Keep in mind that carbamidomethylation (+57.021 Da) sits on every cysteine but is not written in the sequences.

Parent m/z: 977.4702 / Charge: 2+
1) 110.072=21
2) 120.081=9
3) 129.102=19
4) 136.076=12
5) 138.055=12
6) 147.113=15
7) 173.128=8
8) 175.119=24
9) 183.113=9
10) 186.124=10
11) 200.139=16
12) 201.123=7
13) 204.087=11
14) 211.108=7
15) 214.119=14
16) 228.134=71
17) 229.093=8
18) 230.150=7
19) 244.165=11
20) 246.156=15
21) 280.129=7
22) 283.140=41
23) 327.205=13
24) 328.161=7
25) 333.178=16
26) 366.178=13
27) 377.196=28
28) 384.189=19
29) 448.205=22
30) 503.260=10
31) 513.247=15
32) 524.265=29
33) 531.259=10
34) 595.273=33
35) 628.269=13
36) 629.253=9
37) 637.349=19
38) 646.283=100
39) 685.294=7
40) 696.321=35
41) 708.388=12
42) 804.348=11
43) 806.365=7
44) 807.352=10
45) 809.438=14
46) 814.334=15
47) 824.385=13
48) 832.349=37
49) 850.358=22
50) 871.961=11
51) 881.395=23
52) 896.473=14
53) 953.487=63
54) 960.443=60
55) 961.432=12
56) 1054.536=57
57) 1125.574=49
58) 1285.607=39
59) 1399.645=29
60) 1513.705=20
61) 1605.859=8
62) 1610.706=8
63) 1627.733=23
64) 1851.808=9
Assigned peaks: 175.119 is y1, 246.156 is y2, 377.196 is y3, 524.265 is y4, 637.349 is y5, 708.388 is y6, 809.438 is y7, 896.473 is y8, 953.487 is y9, 1054.536 is y10, 1125.574 is y11, 1285.607 is y12, 1399.645 is y13, 1627.733 is y15, 228.134 is b2, 327.205 is b3, 1610.706 is y15-17, 211.108 is b2-17, 200.139 is a2, 186.124 is int(NV-28), 214.119 is int(NV), 229.093 is int(NN), 328.161 is int(NVN), 120.081 is F immonium
Rank 1: INVNNNCATGSTALFMAR
How sure: 99%
Molecular formula: C80H132N26O27S2; Theoretical neutral mass: 1952.9197 Da; Precursor mass error: +3.2 ppm; Matched intensity: 44%; Bond coverage: 15 of 17; Protein match: Sterol carrier protein 2 (SCP2, P22307); Position in protein: 88-105; Taxon: Homo sapiens; Stretches of unproven order: I1-N2

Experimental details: Sample: Homo sapiens. The sample: material: liver tissue; method: LC-MS/MS, Q Exactive HF. MS2 fragmentation method: HCD.